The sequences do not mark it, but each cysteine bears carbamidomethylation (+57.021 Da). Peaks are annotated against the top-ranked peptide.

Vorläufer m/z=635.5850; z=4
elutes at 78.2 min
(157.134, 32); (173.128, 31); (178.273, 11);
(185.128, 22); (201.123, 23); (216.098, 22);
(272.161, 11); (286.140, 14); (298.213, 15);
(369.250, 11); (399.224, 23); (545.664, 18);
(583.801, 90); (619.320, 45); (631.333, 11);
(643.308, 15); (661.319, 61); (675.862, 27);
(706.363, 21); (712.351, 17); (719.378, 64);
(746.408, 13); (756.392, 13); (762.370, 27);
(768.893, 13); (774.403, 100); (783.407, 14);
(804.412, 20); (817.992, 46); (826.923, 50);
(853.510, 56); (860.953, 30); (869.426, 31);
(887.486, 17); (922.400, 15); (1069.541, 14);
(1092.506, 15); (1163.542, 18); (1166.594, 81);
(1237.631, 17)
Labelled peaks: y6 = 706.363; y7 +Y = 869.426; y9 +SI = 1069.541; y10 +P = 1166.594; y10^2+ = 583.801; y11 +A = 1237.631; y11^2+ = 619.320; y12^2+ +L = 675.862; y13^2+ +S = 719.378; y14^2+ +Q = 783.407; y15^2+ +S = 826.923; b2 +K(+42.01)D = 286.140; b3 +I = 399.224; b5 +FD = 661.319; b6 +I = 774.403; b7 +L = 887.486; b5-H2O = 643.308; b6-H2O = 756.392; a6 = 746.408; precursor-NH3^4+ = 631.333; int. LA-CO = 157.134; int. LS-CO = 173.128; int. LA = 185.128; int. LS = 201.123; int. SQ = 216.098; int. SLA = 272.161
Likeliest peptide: K(+42.01)DIFDILSQSLAPSIYGHDHIK
Conf.: weak
Alternatives: (+42.01)-KDIFDILSQSLAPSIYGHDHIK, very weak
The peaks do not settle the modification site.
Precursor neutral mass: 2538.311 Da

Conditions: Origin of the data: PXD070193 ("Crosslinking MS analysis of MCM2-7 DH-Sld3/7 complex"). Derived from Saccharomyces cerevisiae. Enzyme used for proteolysis: trypsin. Instrument | Orbitrap Fusion Lumos.